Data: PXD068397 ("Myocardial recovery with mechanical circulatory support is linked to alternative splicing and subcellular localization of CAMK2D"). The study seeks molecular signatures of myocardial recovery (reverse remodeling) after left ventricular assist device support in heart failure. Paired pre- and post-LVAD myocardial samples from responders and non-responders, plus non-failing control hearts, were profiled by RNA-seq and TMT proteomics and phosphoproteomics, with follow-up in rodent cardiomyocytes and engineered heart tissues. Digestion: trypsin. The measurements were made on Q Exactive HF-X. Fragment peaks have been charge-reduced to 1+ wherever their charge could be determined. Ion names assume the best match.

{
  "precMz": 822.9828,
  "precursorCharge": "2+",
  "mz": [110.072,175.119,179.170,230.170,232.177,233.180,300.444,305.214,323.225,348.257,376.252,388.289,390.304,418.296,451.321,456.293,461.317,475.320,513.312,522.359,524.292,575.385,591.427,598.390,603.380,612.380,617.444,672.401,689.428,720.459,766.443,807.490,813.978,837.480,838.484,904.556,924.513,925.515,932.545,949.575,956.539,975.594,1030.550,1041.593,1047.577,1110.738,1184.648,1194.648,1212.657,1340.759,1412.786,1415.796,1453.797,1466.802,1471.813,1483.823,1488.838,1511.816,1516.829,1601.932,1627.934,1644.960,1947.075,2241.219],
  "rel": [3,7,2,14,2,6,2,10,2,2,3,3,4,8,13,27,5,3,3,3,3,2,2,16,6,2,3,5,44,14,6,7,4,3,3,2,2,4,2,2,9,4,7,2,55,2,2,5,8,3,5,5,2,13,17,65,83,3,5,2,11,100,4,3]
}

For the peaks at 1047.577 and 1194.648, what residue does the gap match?
The gap amounts to 147.071; the matching residue is phenylalanine (F) at residue mass 147.068.

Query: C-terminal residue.
Residue: lysine (K).

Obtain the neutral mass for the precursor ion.
1643.951 Da, obtained as 2 × (m/z − 1.00728).

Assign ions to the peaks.
- 451.321: y1 +K[TMTpro]
- 598.390: y2 +F
- 956.539: y6
- 1184.648: y8 +LD
- 461.317: b1 +[TMTpro]-R
- 689.428: b3 +LD
- 932.545: b6 +GSV
- 1047.577: b7 +D
- 524.292: b7 2+
- 1194.648: b8 +F
- 672.401: b3-NH3
- 1030.550: b7-NH3
- 904.556: a6
- 813.978: precursor-H2O 2+
- 1644.960: precursor
- 305.214: cleaved tag

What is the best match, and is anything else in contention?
{"[TMTpro]-RLDGSVDFK[TMTpro]": "99%"}

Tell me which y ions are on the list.
y1, y2, y6 and y8.

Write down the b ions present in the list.
b1, b3, b6, b7 and b8.

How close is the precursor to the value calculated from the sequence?
With a calculated m/z of 822.9819, the error comes to +1.1 ppm.

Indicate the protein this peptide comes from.
Fibrinogen gamma chain (FGG, P02679), residues 223 to 231.